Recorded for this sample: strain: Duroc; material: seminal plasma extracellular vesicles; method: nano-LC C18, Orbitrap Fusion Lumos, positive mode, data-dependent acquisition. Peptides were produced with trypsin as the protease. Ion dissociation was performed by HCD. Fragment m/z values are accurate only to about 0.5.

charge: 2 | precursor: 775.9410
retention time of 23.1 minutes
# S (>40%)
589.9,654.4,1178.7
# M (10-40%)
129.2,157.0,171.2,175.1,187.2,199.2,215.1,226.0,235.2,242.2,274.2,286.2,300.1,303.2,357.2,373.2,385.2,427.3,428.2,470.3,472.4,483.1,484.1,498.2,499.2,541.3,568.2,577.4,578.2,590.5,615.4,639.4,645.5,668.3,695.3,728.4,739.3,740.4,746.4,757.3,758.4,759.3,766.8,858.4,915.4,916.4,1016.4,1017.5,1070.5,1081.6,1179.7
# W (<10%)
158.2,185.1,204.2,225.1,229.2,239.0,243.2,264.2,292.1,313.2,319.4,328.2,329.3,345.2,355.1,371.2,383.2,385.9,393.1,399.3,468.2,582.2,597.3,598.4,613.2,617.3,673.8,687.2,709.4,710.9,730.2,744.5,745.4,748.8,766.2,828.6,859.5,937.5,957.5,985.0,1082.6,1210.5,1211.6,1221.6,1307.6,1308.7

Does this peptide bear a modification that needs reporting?
No, none to report.

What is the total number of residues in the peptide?
It contains 14 residues.

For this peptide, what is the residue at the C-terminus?
Arginine, written R.

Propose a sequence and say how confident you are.
1) SGEVPPQKLQALQR	near certain

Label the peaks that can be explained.
m/z 175.1: y1 +R
m/z 303.2: y2 +Q
m/z 615.4: y5 +QAL
m/z 728.4: y6 +L
m/z 1081.6: y9 +PQK
m/z 541.3: y9++
m/z 1178.7: y10 +P
m/z 589.9: y10++
m/z 639.4: y11++ +V
m/z 274.2: b3 +SGE
m/z 373.2: b4 +V
m/z 695.3: b7 +PPQ
m/z 157.0: y1-H2O
m/z 286.2: y2-NH3
m/z 399.3: y3-NH3
m/z 597.3: y5-H2O
m/z 355.1: b4-H2O
m/z 345.2: a4
m/z 470.3: b5 or y4-NH3
m/z 766.8: precursor-H2O++
m/z 1082.6: y9 iso1
m/z 1179.7: y10 iso1

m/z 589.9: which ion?
Assignment for m/z 589.9: y10++, i.e. the last 10 residues (PPQKLQALQR), charge 2+.

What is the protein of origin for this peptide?
Lin-7 homolog C, crumbs cell polarity complex component (A0A4X1SXP2), residues 88 to 101 (shared; other genes: 5).

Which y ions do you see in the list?
y1, y2, y5, y6, y9, y10 and y11.